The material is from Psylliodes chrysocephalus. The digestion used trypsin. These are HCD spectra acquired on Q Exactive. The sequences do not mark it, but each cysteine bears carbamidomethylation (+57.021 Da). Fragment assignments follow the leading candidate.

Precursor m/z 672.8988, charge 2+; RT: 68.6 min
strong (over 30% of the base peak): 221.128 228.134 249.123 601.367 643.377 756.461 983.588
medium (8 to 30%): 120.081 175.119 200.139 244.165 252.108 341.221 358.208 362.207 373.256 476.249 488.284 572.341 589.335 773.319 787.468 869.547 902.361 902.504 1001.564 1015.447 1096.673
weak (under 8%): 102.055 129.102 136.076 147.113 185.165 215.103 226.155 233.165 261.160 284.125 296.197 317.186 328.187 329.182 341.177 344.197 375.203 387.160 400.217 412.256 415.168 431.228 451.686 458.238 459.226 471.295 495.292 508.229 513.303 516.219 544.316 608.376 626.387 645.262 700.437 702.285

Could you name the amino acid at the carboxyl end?
Lysine, i.e. K.

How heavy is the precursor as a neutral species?
1343.783 Da, found by subtracting 1.00728 from the m/z and multiplying the difference by 2.

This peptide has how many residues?
Residue count: 12.

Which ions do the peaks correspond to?
120.081 = Imm-F | 129.102 = y1-H2O | 147.113 = y1 | 200.139 = int. IN-CO | 221.128 = a2 | 226.155 = y2-H2O | 228.134 = int. IN | 233.165 = int. FI-CO | 244.165 = y2 | 249.123 = b2 | 261.160 = int. FI | 329.182 = int. TLN | 341.221 = int. INI | 344.197 = b3-H2O | 358.208 = y3 | 362.207 = b3 | 375.203 = int. FIN | 400.217 = int. ATLN | 412.256 = int. NIIA | 458.238 = b4-H2O | 459.226 = b4-NH3 | 471.295 = y4 | 476.249 = b4 | 488.284 = int. FINI | 572.341 = y5 | 589.335 = b5 | 643.377 = y6 | 756.461 = y7 | 869.547 = y8 | 983.588 = y9 | 1096.673 = y10

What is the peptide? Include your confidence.
  TFINIIATLNPK [99%]

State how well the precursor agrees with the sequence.
Against the calculated m/z of 672.8979, the error is +1.3 ppm.